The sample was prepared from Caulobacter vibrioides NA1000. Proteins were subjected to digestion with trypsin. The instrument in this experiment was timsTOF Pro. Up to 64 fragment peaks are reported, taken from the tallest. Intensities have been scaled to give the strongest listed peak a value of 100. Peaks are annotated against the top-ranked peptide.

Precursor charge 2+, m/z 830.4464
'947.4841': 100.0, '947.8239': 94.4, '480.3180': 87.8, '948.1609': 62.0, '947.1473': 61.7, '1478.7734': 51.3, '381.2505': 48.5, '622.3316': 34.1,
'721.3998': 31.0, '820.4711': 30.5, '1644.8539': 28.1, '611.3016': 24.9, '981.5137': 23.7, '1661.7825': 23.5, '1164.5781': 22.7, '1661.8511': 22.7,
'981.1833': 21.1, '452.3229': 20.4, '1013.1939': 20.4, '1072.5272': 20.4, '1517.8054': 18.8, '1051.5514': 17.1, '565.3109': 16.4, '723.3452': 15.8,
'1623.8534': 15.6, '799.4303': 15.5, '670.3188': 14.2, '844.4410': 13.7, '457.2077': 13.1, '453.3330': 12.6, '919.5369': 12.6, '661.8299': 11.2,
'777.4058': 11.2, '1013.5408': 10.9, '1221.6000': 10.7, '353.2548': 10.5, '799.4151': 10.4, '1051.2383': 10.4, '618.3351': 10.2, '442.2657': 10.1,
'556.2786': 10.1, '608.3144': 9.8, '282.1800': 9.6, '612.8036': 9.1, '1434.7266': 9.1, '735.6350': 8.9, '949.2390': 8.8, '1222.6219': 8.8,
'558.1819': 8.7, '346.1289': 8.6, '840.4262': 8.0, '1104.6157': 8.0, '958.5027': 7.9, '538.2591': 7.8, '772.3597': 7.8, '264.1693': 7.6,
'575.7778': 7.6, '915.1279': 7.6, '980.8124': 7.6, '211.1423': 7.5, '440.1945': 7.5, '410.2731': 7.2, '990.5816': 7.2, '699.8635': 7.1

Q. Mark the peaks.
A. 565.3109 y5; 622.3316 y6; 721.3998 y7; 820.4711 y8; 919.5369 y9; 990.5816 y10; 1104.6157 y11; 1517.8054 y16; 457.2077 b6; 556.2786 b7; 670.3188 b8; 840.4262 b10; 538.2591 b7-H2O; 723.3452 b9-H2O

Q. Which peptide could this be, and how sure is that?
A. AAAGADVNAVVVGFTAAR
Confidence in the match: secure, 99%

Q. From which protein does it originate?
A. NAD-specific glutamate dehydrogenase GdhZ (gdhZ, A0A0H3C571), residues 1342 to 1359.

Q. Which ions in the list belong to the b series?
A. b6, b7, b8 and b10.

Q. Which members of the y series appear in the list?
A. y5, y6, y7, y8, y9, y10, y11 and y16.

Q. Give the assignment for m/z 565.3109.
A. Assignment for m/z 565.3109: y5, i.e. the last 5 residues (FTAAR), charge 1+.